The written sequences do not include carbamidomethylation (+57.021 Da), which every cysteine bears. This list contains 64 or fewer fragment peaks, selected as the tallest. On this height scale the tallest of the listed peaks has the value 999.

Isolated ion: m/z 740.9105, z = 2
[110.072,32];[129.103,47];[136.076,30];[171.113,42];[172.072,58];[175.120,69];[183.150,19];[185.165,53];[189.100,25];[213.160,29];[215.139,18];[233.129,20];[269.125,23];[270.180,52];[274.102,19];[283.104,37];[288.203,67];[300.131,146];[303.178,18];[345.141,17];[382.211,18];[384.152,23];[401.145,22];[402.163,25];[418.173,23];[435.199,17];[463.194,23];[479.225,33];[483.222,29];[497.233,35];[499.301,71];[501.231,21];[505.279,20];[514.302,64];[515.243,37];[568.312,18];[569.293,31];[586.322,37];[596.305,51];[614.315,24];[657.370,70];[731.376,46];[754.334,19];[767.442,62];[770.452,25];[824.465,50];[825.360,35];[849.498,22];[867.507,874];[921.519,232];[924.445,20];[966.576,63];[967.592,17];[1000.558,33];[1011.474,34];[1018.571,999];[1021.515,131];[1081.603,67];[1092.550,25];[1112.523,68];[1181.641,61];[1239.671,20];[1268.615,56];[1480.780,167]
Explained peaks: [(175.120, "y1"), (303.178, "y3"), (499.301, "y5"), (966.576, "y10"), (1081.603, "y11"), (1239.671, "y13"), (171.113, "b2"), (515.243, "b6"), (382.211, "b5-H2O"), (497.233, "b6-H2O")]
Candidates:
#1 LGAGTDIPLGSPVAGR | very likely, 90%
PTMs: none
Precursor error: +1.3 ppm
Share of listed intensity explained: 9%
Bond coverage: 7 of 15
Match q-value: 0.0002
Observed mass: 1479.806 Da

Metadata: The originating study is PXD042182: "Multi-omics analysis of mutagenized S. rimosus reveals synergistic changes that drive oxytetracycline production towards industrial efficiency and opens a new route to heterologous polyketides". Species of origin: Streptomyces rimosus subsp. rimosus. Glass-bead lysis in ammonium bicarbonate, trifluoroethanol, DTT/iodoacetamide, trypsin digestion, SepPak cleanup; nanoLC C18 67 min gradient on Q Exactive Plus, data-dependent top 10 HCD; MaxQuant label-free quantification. Sample conditions: material: cells. The digest was prepared with trypsin. Where isotope peaks gave a fragment's charge, it was converted to its singly charged m/z.